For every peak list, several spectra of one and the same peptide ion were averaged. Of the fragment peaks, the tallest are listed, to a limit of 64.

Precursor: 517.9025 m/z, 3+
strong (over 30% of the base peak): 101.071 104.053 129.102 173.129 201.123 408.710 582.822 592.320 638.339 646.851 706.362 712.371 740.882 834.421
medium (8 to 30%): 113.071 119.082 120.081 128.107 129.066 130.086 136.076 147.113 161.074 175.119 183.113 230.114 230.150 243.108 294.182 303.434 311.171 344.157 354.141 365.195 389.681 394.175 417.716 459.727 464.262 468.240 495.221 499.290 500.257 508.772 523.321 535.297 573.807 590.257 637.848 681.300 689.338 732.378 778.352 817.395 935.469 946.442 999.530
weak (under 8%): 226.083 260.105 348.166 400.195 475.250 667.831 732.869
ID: ATKC[Carbamidomethyl]EPSPWTSC[Carbamidomethyl]K
Match confidence: very likely
Modifications: carbamidomethylation on C4 and carbamidomethylation on C12
Molecular formula: C65H102N18O22S2
Monoisotopic mass: 1550.6857 Da
Share of listed intensity explained: 14%
Bond coverage: 7 of 12
Order taken from the database: A1-E5, S11-C12
Identified fragments: y(1)-H2O at 129.102 | y(1)-NH3 at 130.086 | y(1) at 147.113 | b(6)++ at 344.157 | y(6)++ at 389.681 | y(3) at 394.175 | y(4) at 495.221 | b(5) at 590.257 | y(5) at 681.300 | y(6) at 778.352

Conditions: Species of origin: Escherichia coli. The spectra were recorded with HCD fragmentation.